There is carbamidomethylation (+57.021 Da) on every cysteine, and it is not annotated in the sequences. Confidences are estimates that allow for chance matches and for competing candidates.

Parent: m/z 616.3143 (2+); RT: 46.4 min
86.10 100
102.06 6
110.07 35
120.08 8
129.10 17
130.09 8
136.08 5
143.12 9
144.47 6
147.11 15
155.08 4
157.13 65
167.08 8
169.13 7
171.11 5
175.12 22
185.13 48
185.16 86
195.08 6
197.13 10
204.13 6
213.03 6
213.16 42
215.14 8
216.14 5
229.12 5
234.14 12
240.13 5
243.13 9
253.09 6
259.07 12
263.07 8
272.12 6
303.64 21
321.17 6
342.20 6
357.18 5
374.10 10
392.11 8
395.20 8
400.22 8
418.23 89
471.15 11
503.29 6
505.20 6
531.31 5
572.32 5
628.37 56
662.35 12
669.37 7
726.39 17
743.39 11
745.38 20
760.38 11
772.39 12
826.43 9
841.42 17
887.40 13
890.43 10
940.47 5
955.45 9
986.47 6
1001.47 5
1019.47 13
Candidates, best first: {"VLEM[Oxidation]DPLPSSK": "99%"}
Matched intensity: 54%
Bonds covered: 9 of 10
From protein: Spermatid perinuclear RNA-binding protein (STRBP, Q96SI9)
Taxon: Homo sapiens
Observed mass: 1230.614 Da
Order taken from the database: V1-L2
Explained peaks: 86.10 imm(L/I), 102.06 imm(E), 129.10 y1-H2O, 130.09 y1-NH3, 147.11 y1, 185.16 a2, 213.16 b2, 215.14 int(LE-CO), 216.14 y2-H2O, 234.14 y2, 243.13 int(LE), 263.07 int(M[Oxidation]D), 272.12 int(PSS), 321.17 y3, 342.20 b3, 374.10 int(EM[Oxidation]D-H2O), 392.11 int(EM[Oxidation]D), 400.22 y4-H2O, 418.23 y4, 531.31 y5, 628.37 y6, 743.39 y7, 826.43 y8-CH4SO, 890.43 y8, 1001.47 y9-H2O, 1019.47 y9

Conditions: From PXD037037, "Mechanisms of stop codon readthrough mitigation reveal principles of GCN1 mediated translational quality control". Species listed for the study: Caenorhabditis elegans and Homo sapiens. The enzyme used for digestion was trypsin. Fragmentation: HCD; instrument: Q Exactive HF.